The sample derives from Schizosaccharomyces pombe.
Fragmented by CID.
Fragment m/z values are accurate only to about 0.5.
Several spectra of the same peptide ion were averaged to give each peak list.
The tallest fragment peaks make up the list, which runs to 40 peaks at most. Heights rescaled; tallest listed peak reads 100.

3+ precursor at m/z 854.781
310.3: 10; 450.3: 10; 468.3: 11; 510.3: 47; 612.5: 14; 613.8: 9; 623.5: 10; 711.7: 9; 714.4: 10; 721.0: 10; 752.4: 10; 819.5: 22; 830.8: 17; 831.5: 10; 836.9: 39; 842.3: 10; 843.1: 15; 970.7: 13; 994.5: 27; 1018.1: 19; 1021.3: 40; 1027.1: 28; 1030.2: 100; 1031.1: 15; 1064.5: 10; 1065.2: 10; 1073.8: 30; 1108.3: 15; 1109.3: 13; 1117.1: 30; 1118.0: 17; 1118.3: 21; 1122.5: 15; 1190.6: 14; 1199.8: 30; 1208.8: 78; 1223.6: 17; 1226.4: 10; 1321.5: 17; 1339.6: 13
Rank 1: ETVSSPAEQLLALTQNQEISLYK
Confidence: 99%
Mods: none; Chemical formula: C112H184N28O40; Theoretical neutral mass: 2561.3225 Da; Backbone bonds with an ion: 13 of 22; Protein match: UPF0743 protein C215.06c (SPBC215.06c, O94311); Residues: 117-139; Taxon: Schizosaccharomyces pombe; Order not fixed by the main ion series: E1-V3, P6-A12, S20-L21
Peaks accounted for:
  310.3 y2 +YK
  510.3 y4 +SL
  623.5 y5 +I
  752.4 y6 +E
  994.5 y8 +NQ
  1122.5 y9 +Q
  1223.6 y10 +T
  612.5 y10^2
  1030.2 y18^2
  1073.8 y19^2 +S
  1117.1 y20^2 +S
  613.8 b12^2
  1339.6 b13 +L
  721.0 b14^2 +T
  842.3 b16^2 +QN
  970.7 b18^2 +QE
  1027.1 b19^2 +I
  1208.8 b22^2 +SLY
  1064.5 y19-H2O^2
  1108.3 y20-H2O^2
  1018.1 b19-H2O^2
  1199.8 b22-H2O^2